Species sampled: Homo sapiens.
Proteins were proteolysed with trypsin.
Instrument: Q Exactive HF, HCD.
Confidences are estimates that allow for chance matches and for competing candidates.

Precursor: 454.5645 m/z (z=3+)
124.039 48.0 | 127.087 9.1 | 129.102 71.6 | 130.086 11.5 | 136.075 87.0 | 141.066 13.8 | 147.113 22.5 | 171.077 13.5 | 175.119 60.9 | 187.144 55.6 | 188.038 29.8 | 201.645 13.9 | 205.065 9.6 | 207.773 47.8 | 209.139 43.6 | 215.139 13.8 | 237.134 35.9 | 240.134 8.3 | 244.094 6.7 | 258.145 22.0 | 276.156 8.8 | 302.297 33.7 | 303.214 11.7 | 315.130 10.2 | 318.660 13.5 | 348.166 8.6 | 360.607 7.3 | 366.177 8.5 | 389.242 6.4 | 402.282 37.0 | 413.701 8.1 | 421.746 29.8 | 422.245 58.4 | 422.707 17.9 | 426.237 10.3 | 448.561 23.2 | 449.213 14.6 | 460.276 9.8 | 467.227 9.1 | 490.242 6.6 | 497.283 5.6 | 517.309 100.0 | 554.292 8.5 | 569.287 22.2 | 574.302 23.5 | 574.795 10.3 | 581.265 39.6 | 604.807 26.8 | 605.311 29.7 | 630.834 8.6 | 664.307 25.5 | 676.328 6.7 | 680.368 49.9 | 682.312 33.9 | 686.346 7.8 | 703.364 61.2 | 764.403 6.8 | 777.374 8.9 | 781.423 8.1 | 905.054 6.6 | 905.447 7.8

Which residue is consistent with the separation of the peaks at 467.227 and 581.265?
For a gap of 114.038, the match is asparagine (N), with residue mass 114.043.

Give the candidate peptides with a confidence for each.
HVETNTYDVKR
How sure: 99%

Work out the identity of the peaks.
y1 = 175.12, y2 = 303.21, y3 = 402.28, y3^2+ = 201.65, y4 = 517.31, y5 = 680.37, y6 = 781.42, b2 = 237.13, b3 = 366.18, b4 = 467.23, b5 = 581.27, b6 = 682.31, y8-NH3^2+ = 490.24, b3-H2O = 348.17, b4-H2O = 449.21, b6-H2O = 664.31, a2 = 209.14, precursor-H2O^3+ = 448.56, imm(Y) = 136.08

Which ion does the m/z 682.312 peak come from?
The peak at m/z 682.312 is b6: the first 6 residues (HVETNT), charge 1+.